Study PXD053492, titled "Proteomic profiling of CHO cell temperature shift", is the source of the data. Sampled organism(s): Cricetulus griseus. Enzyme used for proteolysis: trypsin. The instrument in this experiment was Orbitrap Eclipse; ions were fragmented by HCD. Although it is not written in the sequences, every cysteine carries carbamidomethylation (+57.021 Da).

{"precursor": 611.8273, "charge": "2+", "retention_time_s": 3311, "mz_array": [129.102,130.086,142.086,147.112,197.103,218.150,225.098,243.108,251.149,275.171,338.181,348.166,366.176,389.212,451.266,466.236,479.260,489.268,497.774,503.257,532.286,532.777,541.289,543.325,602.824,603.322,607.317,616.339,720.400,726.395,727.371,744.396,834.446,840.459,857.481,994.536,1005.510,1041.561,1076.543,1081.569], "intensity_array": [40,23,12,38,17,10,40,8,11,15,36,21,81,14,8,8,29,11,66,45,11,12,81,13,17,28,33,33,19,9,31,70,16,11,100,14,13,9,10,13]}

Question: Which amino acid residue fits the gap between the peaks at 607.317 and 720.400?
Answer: The gap comes to 113.083. The residue that fits is leucine or isoleucine (L/I), residue mass 113.084.

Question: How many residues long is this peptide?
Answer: Residues: 11.

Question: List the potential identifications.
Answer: {"[Acetyl]-VSHLQLNNGAK": "confident"}

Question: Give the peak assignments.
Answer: 147.112 is y1 | 218.150 is y2 | 275.171 is y3 | 389.212 is y4 | 503.257 is y5 | 616.339 is y6 | 744.396 is y7 | 857.481 is y8 | 994.536 is y9 | 497.774 is y9(2+) | 1081.569 is y10 | 541.289 is y10(2+) | 142.086 is b1 | 366.176 is b3 | 479.260 is b4 | 607.317 is b5 | 720.400 is b6 | 834.446 is b7 | 1005.510 is b9 | 1076.543 is b10 | 129.102 is y1-H2O | 130.086 is y1-NH3 | 727.371 is y7-NH3 | 840.459 is y8-NH3 | 532.286 is y10-H2O(2+) | 532.777 is y10-NH3(2+) | 348.166 is b3-H2O | 466.236 is b8-NH3(2+) | 338.181 is a3 | 451.266 is a4 | 602.824 is precursor-H2O(2+) | 197.103 is int SH-CO | 225.098 is int SH | 243.108 is int NGA | 251.149 is int HL

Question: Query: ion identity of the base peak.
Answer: The peak at m/z 857.481 belongs to y8, i.e. the last 8 residues (LQLNNGAK), charge 1+.

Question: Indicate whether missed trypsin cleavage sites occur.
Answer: None.